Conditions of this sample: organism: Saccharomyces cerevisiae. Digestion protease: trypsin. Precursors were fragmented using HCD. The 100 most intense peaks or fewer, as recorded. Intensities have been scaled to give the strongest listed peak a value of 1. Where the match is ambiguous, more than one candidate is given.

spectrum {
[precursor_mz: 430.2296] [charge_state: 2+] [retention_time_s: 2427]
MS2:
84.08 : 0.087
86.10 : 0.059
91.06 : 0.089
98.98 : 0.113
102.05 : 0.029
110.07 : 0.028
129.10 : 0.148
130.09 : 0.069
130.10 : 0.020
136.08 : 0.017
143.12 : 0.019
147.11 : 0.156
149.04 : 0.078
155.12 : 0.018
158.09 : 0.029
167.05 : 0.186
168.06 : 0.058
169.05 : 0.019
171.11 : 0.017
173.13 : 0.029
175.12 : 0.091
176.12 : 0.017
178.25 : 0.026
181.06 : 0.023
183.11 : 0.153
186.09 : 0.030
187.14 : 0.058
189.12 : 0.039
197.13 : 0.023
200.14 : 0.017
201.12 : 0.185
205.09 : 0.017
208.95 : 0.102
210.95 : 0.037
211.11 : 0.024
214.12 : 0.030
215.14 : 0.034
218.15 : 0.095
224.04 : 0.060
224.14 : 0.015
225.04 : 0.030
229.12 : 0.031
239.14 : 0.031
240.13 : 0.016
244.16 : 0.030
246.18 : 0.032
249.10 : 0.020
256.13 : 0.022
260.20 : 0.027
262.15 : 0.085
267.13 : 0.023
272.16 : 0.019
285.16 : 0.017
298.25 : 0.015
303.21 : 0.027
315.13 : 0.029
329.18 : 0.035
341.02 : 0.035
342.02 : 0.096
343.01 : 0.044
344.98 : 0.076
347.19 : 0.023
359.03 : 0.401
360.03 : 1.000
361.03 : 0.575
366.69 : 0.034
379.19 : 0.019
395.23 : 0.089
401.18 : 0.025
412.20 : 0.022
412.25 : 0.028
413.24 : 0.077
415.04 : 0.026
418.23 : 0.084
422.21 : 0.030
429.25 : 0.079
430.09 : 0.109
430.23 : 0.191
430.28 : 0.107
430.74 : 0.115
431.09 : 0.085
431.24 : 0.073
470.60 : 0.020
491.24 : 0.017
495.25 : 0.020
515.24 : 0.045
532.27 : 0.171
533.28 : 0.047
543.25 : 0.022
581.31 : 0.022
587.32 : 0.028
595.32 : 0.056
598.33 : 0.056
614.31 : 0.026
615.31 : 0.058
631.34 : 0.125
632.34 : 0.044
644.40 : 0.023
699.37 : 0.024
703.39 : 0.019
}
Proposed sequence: EVVNAEAK (prob. 0.99)
PTMs: none | Formula: C36H62N10O14 | Theoretical neutral mass: 858.4447 Da | Bonds covered: 6 of 7 | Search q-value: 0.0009 | Neutral mass: 858.445 Da
Fragment annotation:
  147.11 y1
  218.15 y2
  347.19 y3
  418.23 y4
  532.27 y5
  631.34 y6
  229.12 b2
  129.10 y1-H2O
  130.09 y1-NH3
  200.14 y2-H2O
  329.18 y3-H2O
  515.24 y5-NH3
  211.11 b2-H2O
  102.05 a1
  201.12 a2
  430.23 p++
  84.08 immonium K-NH3
  130.10 y1-H2O iso1
  533.28 y5 iso1
  632.34 y6 iso1